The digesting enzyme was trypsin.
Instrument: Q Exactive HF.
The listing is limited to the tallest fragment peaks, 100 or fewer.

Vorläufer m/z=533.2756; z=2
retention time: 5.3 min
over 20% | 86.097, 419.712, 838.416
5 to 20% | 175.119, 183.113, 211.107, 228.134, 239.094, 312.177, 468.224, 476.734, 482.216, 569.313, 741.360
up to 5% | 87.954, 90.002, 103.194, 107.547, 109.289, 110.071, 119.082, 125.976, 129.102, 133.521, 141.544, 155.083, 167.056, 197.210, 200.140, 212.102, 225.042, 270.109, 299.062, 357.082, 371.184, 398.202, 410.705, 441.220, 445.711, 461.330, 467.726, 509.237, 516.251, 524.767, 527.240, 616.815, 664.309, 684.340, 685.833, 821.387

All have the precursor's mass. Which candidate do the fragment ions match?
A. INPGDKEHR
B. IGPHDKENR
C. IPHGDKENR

Answer A: INPGDKEHR. b and y ion matches: 11 for A, 2 for B and 2 for C.

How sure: very strong
Annotation:
- 419.712: y(7)++
- 838.416: y(7)+
- 86.097: imm. L/I
- 228.134: b(2)+
- 312.177: y(2)+
- 476.734: y(8)++
- 175.119: y(1)+
- 569.313: y(4)+
- 468.224: y(8)-NH3++
- 741.360: y(6)+
- 211.107: b(2)-NH3+
- 200.140: a(2)+
- 441.220: y(3)+
- 684.340: y(5)+
- 410.705: y(7)-H2O++
- 371.184: y(6)++
- 524.767: prec-NH3++
- 664.309: int. PGDKEH
- 467.726: y(8)-H2O++
- 270.109: int. PGD
- 821.387: y(7)-NH3+
- 398.202: int. PGDK
- 155.083: int. PG
- 212.102: int. NP
- 110.071: imm. H